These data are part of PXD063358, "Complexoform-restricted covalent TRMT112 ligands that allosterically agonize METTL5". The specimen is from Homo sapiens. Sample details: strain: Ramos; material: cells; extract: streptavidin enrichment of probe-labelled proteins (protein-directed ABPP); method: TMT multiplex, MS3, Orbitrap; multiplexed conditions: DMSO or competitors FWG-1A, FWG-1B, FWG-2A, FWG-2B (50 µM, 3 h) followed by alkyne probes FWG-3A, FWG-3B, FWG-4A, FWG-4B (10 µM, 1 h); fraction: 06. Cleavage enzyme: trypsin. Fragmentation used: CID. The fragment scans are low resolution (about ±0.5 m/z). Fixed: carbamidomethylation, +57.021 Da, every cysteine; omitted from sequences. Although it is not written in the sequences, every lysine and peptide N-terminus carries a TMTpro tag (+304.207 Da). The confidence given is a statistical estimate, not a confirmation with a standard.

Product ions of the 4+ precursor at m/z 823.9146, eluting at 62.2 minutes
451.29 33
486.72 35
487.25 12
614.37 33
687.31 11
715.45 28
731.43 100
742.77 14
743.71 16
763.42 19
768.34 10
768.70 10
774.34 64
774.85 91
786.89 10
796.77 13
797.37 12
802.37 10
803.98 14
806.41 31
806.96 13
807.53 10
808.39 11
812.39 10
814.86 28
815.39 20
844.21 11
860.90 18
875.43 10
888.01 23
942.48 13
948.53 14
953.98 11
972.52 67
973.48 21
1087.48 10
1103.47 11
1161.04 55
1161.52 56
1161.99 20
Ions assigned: 451.29 y1 | 486.72 y5(2+) | 614.37 y2 | 687.31 b10(2+) | 715.45 y3 | 763.42 b4 | 774.34 b19(3+) | 786.89 y11(2+) | 806.96 b20(3+) | 815.39 y19(3+) | 844.21 y20(3+) | 860.90 b13(2+) | 875.43 y4 | 953.98 b15(2+) | 972.52 y5 | 973.48 y5 13C | 1087.48 y6 | 1103.47 b18(2+) | 1161.52 b19(2+)
Candidate peptides:
1. LETDSGLEHSLPHSVGNQDPCTYK (secure)
Theoretical neutral mass: 3291.6327 Da
Precursor error: -1.0 ppm
Bonds covered: 11 of 23
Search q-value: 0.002
Species: Homo sapiens
Neutral mass: 3291.629 Da
Stretches of unproven order: L1-D4, G6-S10, L11-H13, S14-V15, G16-Q18